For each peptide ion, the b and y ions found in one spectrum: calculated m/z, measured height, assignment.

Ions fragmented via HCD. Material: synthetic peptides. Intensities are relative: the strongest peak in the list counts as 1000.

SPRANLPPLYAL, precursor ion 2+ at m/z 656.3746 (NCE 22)
132.102  29 <y1>
203.139  109 <y2>
341.193  10 <b3>
366.202  137 <y3>
368.709  41 <b7++>
417.235  88 <b8++>
473.777  220 <b9++>
526.273  17 <b5>
555.309  868 <b10++>
576.339  36 <y5>
590.827  1000 <b11++>
639.357  375 <b6>
673.392  323 <y6>
736.410  46 <b7>
786.476  9 <y7>
946.547  398 <b9>
1109.610  184 <b10>
1180.647  28 <b11>

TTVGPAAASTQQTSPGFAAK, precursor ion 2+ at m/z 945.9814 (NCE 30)
147.113  121 <y1>
203.103  253 <b2>
218.150  139 <y2>
289.187  255 <y3>
590.330  1000 <y6>
677.362  250 <y7>
766.889  392 <y16++>
778.409  285 <y8>
795.400  282 <y17++>
844.934  200 <y18++>
906.468  154 <y9>
1034.526  203 <y10>
1135.574  352 <y11>
1222.606  424 <y12>
1293.643  577 <y13>
1364.680  314 <y14>
1532.770  178 <y16>

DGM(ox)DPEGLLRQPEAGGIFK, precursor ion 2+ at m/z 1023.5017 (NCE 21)
147.113  32 <y1>
294.181  72 <y2>
407.265  14 <y3>
592.345  48 <y6>
661.213  32 <b6>
693.399  20 <y13++>
806.446  1000 <y15++>
818.441  34 <y8>
820.373  26 <b16++>
831.319  17 <b8>
876.915  17 <b17++>
937.477  14 <y17++>
944.403  14 <b9>
950.449  51 <b18++>
965.988  453 <y18++>
1102.600  24 <y10>
1228.563  21 <b11>
1385.790  20 <y13>
1454.658  21 <b13>
1752.822  40 <b17>

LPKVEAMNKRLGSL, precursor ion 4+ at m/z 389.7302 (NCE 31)
132.102  263 <y1>
211.144  42 <b2>
219.134  49 <y2>
389.239  131 <y4>
394.243  47 <y7++>
449.259  81 <y12+++>
459.763  87 <y8++>
475.606  98 <b13+++>
481.610  1000 <y13+++>
495.282  294 <y9++>
545.341  111 <y5>
559.803  317 <y10++>
609.337  879 <y11++>
638.387  30 <b6>
673.385  731 <y12++>
787.478  191 <y7>
918.519  72 <y8>
989.556  96 <y9>
1118.599  89 <y10>

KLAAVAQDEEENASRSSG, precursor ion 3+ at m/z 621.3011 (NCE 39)
163.071  109 <y2>
242.186  67 <b2>
250.103  61 <y3>
277.687  44 <b6++>
313.223  167 <b3>
341.716  22 <b7++>
384.261  277 <b4>
406.204  201 <y4>
483.329  769 <b5>
493.237  843 <y5>
554.366  281 <b6>
564.274  722 <y6>
678.317  1000 <y7>
682.425  140 <b7>
797.452  283 <b8>
807.359  562 <y8>
926.494  147 <b9>
936.402  318 <y9>
1055.537  80 <b10>
1065.444  84 <y10>
1180.471  101 <y11>
1184.579  26 <b11>

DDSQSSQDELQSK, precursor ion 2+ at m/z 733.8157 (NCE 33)
147.113  181 <y1>
231.061  432 <b2>
234.145  331 <y2>
318.093  153 <b3>
362.203  163 <y3>
446.152  55 <b4>
475.287  232 <y4>
533.184  68 <b5>
604.330  158 <y5>
719.357  206 <y6>
847.416  135 <y7>
934.448  438 <y8>
1021.480  1000 <y9>
1149.538  55 <y10>

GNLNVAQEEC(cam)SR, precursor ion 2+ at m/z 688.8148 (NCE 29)
172.072  298 <b2>
175.119  176 <y1>
285.156  120 <b3>
399.199  109 <b4>
498.267  199 <b5>
551.224  110 <y4>
603.283  121 <y10++>
660.304  105 <y11++>
680.267  392 <y5>
808.325  370 <y6>
826.405  107 <b8>
879.362  1000 <y7>
978.431  279 <y8>
1092.474  236 <y9>

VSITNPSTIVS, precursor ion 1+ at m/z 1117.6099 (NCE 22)
300.192  4 <b3>
401.239  14 <b4>
419.250  4 <y4>
515.282  101 <b5>
603.335  1000 <y6>
612.335  113 <b6>
699.367  92 <b7>
717.378  152 <y7>
800.415  212 <b8>
818.425  70 <y8>
913.499  711 <b9>
931.509  39 <y9>
1012.567  693 <b10>
1018.542  9 <y10>

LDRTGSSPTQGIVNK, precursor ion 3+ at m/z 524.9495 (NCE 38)
131.081  9 <y2++>
147.113  270 <y1>
229.118  24 <b2>
261.156  655 <y2>
359.180  16 <b7++>
360.224  368 <y3>
385.219  112 <b3>
407.706  18 <b8++>
428.748  75 <y8++>
473.308  63 <y4>
486.267  19 <b4>
530.330  459 <y5>
543.289  135 <b5>
544.291  20 <y11++>
550.770  13 <b11++>
630.321  278 <b6>
658.388  169 <y6>
717.353  1000 <b7>
759.436  237 <y7>
856.489  60 <y8>
915.453  75 <b9>
1100.533  60 <b11>

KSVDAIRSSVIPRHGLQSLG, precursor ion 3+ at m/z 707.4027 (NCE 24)
189.123  202 <y2>
216.134  111 <b2>
276.155  68 <y3>
430.230  83 <b4>
472.762  93 <b9++>
482.770  182 <y9++>
522.296  166 <b10++>
578.838  391 <b11++>
845.989  222 <y16++>
858.997  165 <b16++>
903.503  191 <y17++>
923.026  289 <b17++>
953.037  327 <y18++>
964.532  233 <y9>
966.542  215 <b18++>
996.553  1000 <y19++>